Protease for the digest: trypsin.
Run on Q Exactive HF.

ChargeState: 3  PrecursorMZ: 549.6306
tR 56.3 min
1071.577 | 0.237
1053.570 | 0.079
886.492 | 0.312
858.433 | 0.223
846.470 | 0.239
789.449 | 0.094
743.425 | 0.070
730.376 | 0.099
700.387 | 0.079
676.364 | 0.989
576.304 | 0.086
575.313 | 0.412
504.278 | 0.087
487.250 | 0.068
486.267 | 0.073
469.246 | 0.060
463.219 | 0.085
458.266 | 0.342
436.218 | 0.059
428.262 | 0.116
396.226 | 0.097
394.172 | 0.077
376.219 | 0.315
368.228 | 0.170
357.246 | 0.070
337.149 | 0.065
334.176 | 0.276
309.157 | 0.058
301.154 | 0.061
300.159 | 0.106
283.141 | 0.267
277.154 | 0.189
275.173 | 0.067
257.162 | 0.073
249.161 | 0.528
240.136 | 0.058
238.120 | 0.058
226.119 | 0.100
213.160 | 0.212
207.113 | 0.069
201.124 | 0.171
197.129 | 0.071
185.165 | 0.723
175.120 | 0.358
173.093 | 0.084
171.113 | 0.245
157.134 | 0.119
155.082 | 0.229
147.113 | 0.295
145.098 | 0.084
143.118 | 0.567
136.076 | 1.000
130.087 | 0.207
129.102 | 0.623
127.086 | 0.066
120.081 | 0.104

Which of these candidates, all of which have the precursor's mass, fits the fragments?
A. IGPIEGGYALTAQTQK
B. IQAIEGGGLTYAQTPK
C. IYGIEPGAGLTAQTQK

Option C: IYGIEPGAGLTAQTQK. Matching the b and y ions to the spectrum gives 9 for A, 1 for B and 14 for C.

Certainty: very strong
Peak labels: y1+ = 147.113; y2+ = 275.173; y3+ = 376.219; y4+ = 504.278; y5+ = 575.313; y6+ = 676.364; y7+ = 789.449; y8+ = 846.470; y11+ = 1071.577; b2+ = 277.154; b3+ = 334.176; b5+ = 576.304; b7+ = 730.376; b9+ = 858.433; y1-H2O+ = 129.102; y1-NH3+ = 130.087; y2-H2O+ = 257.162; y4-H2O+ = 486.267; y4-NH3+ = 487.250; y11-H2O+ = 1053.570; a2+ = 249.161; PG-CO internal = 127.086; GI-CO internal = 143.118; TA-CO internal = 145.098; PG internal = 155.082; GI internal = 171.113; TA internal = 173.093; PGA internal = 226.119; PGAG internal = 283.141; PGAGL internal = 396.226; YGIE internal = 463.219; immonium Y = 136.076